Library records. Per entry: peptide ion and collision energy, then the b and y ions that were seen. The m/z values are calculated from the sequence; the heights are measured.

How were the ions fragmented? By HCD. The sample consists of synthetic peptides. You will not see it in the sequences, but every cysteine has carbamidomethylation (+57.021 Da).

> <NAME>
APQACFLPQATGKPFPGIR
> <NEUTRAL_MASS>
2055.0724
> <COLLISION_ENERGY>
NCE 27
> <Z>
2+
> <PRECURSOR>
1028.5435
Peak m/z,RelativeIntensity,label
175.119,7,y1
297.156,10,b3
368.193,7,b4
442.277,13,y4
528.224,7,b5
675.292,13,b6
686.398,27,y6
788.376,40,b7
871.515,7,y8
880.469,7,y16²⁺
944.499,7,y17²⁺
972.562,10,y9
993.025,13,y18²⁺
1043.600,7,y10
1268.711,100,y12
1370.688,7,b13
1381.795,13,y13
1528.863,10,y14
1688.894,7,y15
1759.931,7,y16

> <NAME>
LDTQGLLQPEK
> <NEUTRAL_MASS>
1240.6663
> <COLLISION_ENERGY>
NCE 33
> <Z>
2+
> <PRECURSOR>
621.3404
Peak m/z,RelativeIntensity,label
147.113,12,y1
229.118,34,b2
276.155,7,y2
330.166,7,b3
373.208,100,y3
456.761,2,y8²⁺
501.267,10,y4
507.285,3,y9²⁺
515.246,6,b5
614.351,19,y5
628.330,6,b6
727.435,10,y6
741.414,2,b7
784.456,69,y7
912.515,10,y8
1013.563,17,y9
1128.589,13,y10

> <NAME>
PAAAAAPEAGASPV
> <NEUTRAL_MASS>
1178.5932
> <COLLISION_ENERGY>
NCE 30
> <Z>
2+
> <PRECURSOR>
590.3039
Peak m/z,RelativeIntensity,label
118.086,2,y1
169.097,5,b2
215.139,100,y2
240.134,5,b3
302.171,11,y3
311.171,9,b4
382.208,13,b5
453.246,21,b6
679.341,4,b8
727.362,4,y8
750.378,4,b9
807.400,6,b10
878.437,5,b11
965.469,11,b12

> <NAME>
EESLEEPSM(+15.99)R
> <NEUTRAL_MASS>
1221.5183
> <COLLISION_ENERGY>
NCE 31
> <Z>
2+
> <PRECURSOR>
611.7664
Peak m/z,RelativeIntensity,label
175.119,7,y1
259.092,28,b2
346.124,13,b3
409.186,4,y3
459.209,5,b4
506.239,100,y4
588.251,3,b5
635.282,55,y5
764.324,67,y6
877.408,15,y7
964.440,32,y8

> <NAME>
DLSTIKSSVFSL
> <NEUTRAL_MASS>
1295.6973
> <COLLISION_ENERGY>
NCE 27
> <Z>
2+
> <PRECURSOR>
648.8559
Peak m/z,RelativeIntensity,label
132.102,19,y1
219.134,100,y2
229.118,33,b2
316.150,8,b3
366.202,20,y3
384.219,1,y7²⁺
417.198,5,b4
466.258,3,b9²⁺
530.282,7,b5
539.793,3,b10²⁺
583.309,8,b11²⁺
639.335,1,y6
658.377,1,b6
745.409,4,b7
767.430,18,y7
832.441,10,b8
880.514,10,y8
931.509,32,b9
981.562,12,y9
1068.594,29,y10
1078.578,23,b10
1165.610,5,b11

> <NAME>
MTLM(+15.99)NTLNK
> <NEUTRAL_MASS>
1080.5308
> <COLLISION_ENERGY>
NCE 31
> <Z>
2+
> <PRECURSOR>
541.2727
Peak m/z,RelativeIntensity,label
147.113,43,y1
233.095,57,b2
261.156,42,y2
346.180,13,b3
374.240,13,y3
425.229,32,y7²⁺
475.287,14,y4
475.752,16,y8²⁺
493.215,6,b4
589.330,51,y5
736.366,100,y6
849.450,92,y7
950.498,64,y8